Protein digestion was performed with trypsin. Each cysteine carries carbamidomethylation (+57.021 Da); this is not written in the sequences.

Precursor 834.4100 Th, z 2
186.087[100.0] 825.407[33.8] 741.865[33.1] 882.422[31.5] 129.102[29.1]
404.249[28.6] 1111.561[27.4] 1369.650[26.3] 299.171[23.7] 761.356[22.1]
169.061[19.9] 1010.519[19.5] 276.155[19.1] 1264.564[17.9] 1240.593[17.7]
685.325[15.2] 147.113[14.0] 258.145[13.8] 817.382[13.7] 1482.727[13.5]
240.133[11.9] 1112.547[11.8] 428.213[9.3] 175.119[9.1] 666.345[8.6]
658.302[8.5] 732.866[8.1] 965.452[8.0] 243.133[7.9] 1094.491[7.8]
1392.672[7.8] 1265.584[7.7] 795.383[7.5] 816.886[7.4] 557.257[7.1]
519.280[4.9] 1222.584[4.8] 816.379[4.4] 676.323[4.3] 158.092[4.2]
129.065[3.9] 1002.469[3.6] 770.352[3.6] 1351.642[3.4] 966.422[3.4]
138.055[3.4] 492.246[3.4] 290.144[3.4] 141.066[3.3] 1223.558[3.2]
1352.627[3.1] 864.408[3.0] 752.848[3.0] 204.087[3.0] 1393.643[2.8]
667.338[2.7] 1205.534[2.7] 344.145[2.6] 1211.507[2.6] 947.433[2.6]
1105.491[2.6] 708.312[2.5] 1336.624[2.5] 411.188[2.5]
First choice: GQIEETKSEFDKEK
Confidence in the match: 99%
Runners-up: nothing close
Molecular formula: C71H114N18O28
Calculated monoisotopic mass: 1666.8050 Da
Precursor mass error: +0.3 ppm
Explained intensity: 82%
Cleavages seen: 12 of 13
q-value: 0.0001
Stretches of unproven order: G1-Q2
Peak annotations: y1 = 147.11; y2 = 276.16; y3 = 404.25; y4 = 519.28; y5 = 666.35; y6 = 795.38; y7 = 882.42; y8 = 1010.52; y9 = 1111.56; y10 = 1240.59; y11 = 1369.65; y11(2+) = 685.33; y12 = 1482.73; y12(2+) = 741.87; b2 = 186.09; b3 = 299.17; b4 = 428.21; b5 = 557.26; b6 = 658.30; b9 = 1002.47; b11 = 1264.56; b12 = 1392.67; b13(2+) = 761.36; y1-18 = 129.10; y2-18 = 258.15; y7-18 = 864.41; y10-18 = 1222.58; y11-18 = 1351.64; y11-17 = 1352.63; y11-18(2+) = 676.32; y12-18(2+) = 732.87; b2-17 = 169.06; b4-17 = 411.19; b13-17(2+) = 752.85; a2 = 158.09; precursor-18(2+) = 825.41; IE internal = 243.13; KSEF internal = 492.25